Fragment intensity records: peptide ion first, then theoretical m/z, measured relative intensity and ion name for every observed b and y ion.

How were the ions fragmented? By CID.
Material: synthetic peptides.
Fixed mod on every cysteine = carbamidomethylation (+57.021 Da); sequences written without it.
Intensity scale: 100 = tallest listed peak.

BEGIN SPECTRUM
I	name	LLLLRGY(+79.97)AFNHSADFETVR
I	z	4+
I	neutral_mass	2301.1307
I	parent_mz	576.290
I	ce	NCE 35
|Peak m/z|Relative intensity|assignment|
|:---|:---|:---|
|826.403|1|b14++|
|730.356|11|y18+++|
|692.661|100|y17+++|
|654.967|11|y16+++|
|617.272|2|y15+++|
|375.235|1|y3|
|227.175|4|b2|
END SPECTRUM

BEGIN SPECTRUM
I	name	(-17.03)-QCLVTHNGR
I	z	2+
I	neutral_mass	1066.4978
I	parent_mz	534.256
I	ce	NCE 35
|Peak m/z|Relative intensity|assignment|
|:---|:---|:---|
|893.393|3|b8|
|836.372|4|b7|
|796.442|3|y7|
|722.329|6|b6|
|683.358|17|y6|
|585.270|33|b5|
|584.290|100|y5|
|484.222|22|b4|
|483.242|41|y4|
|478.740|5|y8++|
|447.200|2|b8++|
|418.690|1|b7++|
|398.725|8|y7++|
|385.154|60|b3|
|346.183|20|y3|
|342.183|6|y6++|
|272.070|16|b2|
|232.140|4|y2|
|175.119|4|y1|
END SPECTRUM

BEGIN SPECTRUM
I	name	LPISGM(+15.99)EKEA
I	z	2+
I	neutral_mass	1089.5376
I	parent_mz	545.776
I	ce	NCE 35
|Peak m/z|Relative intensity|assignment|
|:---|:---|:---|
|1001.497|2|b9|
|977.461|4|y9|
|880.408|22|y8|
|872.455|15|b8|
|767.324|36|y7|
|744.360|3|b7|
|680.292|10|y6|
|623.271|3|y5|
|615.317|3|b6|
|501.252|44|b9++|
|489.234|100|y9++|
|476.235|4|y4|
|468.282|5|b5|
|440.708|13|y8++|
|436.731|2|b8++|
|411.260|5|b4|
|347.193|2|y3|
|324.228|6|b3|
|219.098|2|y2|
|211.144|12|b2|
END SPECTRUM

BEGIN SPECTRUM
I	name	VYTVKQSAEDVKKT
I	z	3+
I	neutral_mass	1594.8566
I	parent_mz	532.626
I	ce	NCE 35
|Peak m/z|Relative intensity|assignment|
|:---|:---|:---|
|1121.547|2|b10|
|877.463|2|y8|
|748.901|24|y13++|
|738.906|19|b13++|
|719.393|5|y6|
|674.859|3|b12++|
|667.370|100|y12++|
|616.846|13|y11++|
|610.812|1|b11++|
|591.350|2|b5|
|590.351|5|y5|
|567.312|9|y10++|
|561.277|1|b10++|
|503.764|5|b9++|
|475.324|5|y4|
|463.255|2|b4|
|439.243|11|b8++|
|403.724|2|b7++|
|395.719|1|y7++|
|376.255|1|y3|
|364.187|2|b3|
|360.200|1|y6++|
|296.179|3|b5++|
|263.139|8|b2|
|248.160|2|y2|
|238.166|2|y4++|
END SPECTRUM

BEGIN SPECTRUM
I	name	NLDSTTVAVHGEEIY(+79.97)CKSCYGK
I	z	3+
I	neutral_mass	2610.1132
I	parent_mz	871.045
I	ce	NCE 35
|Peak m/z|Relative intensity|assignment|
|:---|:---|:---|
|1466.712|1|b14|
|1353.628|1|b13|
|1258.500|1|y9|
|1249.042|2|y21++|
|1192.500|100|y20++|
|1145.416|4|y8|
|1134.987|39|y19++|
|1091.471|20|y18++|
|1042.953|2|b18++|
|1040.947|12|y17++|
|1038.521|2|b10|
|999.437|2|b17++|
|990.423|12|y16++|
|940.889|27|y15++|
|905.370|13|y14++|
|902.386|4|y7|
|901.463|1|b9|
|855.836|9|y13++|
|802.394|1|b8|
|787.307|7|y12++|
|758.796|2|y11++|
|742.355|3|y6|
|731.357|2|b7|
|694.275|3|y10++|
|677.318|2|b13++|
|632.289|1|b6|
|629.753|4|y9++|
|614.260|6|y5|
|573.211|3|y8++|
|527.228|1|y4|
|451.697|2|y7++|
|430.193|2|b4|
|367.198|1|y3|
|343.161|2|b3|
END SPECTRUM